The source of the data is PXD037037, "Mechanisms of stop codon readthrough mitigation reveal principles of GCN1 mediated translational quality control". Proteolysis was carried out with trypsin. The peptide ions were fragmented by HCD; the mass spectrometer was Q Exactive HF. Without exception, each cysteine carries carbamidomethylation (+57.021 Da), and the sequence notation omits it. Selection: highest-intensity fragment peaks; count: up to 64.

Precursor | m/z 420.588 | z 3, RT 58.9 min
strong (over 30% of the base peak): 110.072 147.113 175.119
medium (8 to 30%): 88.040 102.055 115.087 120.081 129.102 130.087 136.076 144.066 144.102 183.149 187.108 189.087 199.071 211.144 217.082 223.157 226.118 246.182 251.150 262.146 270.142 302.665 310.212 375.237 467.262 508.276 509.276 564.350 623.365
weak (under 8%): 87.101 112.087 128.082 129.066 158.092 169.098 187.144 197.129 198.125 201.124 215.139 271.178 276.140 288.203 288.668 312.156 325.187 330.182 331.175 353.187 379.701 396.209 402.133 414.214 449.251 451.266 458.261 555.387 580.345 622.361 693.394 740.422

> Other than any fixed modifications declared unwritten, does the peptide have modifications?
No modifications to list.

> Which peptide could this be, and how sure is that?
PQVAAHTPLVVK
How sure: secure

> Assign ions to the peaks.
110.072 (imm(H)) | 129.102 (y1-H2O) | 130.087 (y1-NH3) | 147.113 (y1) | 198.125 (a2) | 226.118 (b2) | 246.182 (y2) | 302.665 (b6^2) | 310.212 (internal-PLV) | 325.187 (b3) | 353.187 (b7^2) | 449.251 (b5-H2O) | 458.261 (b9^2) | 467.262 (b5) | 555.387 (y5)

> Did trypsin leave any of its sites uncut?
It has none.

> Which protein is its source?
Probable glutamine--tRNA ligase (qars-1, O62431, Caenorhabditis elegans), residues 60 to 71.

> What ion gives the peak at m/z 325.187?
Identity of m/z 325.187: b3 - the first 3 residues (PQV), charge 1+.